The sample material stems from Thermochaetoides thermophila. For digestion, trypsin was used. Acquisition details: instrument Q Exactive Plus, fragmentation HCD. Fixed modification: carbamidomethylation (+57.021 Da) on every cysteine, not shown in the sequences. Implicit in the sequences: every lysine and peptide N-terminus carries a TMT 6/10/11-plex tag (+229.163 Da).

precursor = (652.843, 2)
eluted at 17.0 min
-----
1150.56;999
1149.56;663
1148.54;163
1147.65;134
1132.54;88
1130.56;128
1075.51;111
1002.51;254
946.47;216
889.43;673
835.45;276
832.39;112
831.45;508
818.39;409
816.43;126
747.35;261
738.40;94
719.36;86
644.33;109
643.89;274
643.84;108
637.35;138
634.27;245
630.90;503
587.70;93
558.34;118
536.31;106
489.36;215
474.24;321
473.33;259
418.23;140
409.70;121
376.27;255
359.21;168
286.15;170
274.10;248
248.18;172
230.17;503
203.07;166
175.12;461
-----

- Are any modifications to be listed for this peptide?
  No, there is none to report.

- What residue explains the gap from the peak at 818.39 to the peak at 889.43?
  For a gap of 71.04, the match is alanine (A), with residue mass 71.04.

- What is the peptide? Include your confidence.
  - EDCIAALQR, secure, 99%

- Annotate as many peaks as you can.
  y1 +R 175.12, y5 558.34, y7 +CI 831.45, y8 +D 946.47, b1 +E 359.21, b2 +D 474.24, b3 +C 634.27, b4 +I 747.35, b5 +A 818.39, b6 +A 889.43, b7 +L 1002.51, b8 +Q 1130.56, y2-NH3 286.15, a4 719.36, p-H2O++ 643.84, p-NH3++ 644.33, cleaved tag 230.17